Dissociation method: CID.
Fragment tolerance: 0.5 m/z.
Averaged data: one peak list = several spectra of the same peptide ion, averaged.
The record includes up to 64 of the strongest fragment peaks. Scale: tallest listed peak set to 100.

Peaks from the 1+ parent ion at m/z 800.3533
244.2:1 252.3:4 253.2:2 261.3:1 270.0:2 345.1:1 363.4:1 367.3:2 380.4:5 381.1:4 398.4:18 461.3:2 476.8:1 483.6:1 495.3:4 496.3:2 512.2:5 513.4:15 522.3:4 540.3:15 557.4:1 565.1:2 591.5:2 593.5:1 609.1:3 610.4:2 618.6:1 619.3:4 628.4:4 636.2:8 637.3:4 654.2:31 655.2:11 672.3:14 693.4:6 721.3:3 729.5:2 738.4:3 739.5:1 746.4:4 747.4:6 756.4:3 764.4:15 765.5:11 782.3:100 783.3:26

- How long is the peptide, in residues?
  It contains 7 residues.

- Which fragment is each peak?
  y3+ (398.4), y4+ (513.4), y5+ (628.4), b5+ (540.3), b6+ (654.2), b5-H2O+ (522.3), prec-H2O+ (782.3), b6+ 13C (655.2)

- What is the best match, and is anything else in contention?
  ATDDHNK, high